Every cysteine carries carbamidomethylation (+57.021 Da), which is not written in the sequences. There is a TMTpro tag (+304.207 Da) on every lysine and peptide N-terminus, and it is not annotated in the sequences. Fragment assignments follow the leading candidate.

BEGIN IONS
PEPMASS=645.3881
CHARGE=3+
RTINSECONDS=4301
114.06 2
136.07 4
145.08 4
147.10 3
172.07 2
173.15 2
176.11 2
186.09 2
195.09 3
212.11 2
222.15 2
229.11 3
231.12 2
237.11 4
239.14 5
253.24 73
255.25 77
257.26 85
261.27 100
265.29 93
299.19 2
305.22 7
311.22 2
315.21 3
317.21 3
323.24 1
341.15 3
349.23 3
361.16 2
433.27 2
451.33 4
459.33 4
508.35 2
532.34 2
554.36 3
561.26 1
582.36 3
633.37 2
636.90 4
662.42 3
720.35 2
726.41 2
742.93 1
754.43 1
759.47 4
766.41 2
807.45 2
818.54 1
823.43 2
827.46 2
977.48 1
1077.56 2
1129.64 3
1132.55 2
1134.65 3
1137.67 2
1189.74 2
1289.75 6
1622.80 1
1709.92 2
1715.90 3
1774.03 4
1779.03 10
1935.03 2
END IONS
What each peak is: 451.33 y1 +K, 582.36 y2 +M, 726.41 y4 +SG, 827.46 y5 +T, 554.36 b4++
Peptide candidates:
#1 KLQETSGMK [90%]
Modified residues: only the fixed ones
Elemental formula: C66[13C]21H151N15[15N]6O24S
Theoretical neutral mass: 1933.1488 Da
Error: -3.3 ppm
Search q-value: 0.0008

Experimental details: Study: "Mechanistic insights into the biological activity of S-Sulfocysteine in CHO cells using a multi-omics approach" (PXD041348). Species: Cricetulus griseus. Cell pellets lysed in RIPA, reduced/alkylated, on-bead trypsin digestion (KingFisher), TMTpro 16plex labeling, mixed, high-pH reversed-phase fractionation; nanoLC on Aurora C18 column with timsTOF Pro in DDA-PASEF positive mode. Conditions of this sample: run type: fraction series; strain: CHO-K1 GS; material: cells; extract: tryptic peptides, high pH reversed-phase fraction; fraction: fraction 4. Digestion protease: trypsin. Analysis was carried out on timsTOF Pro.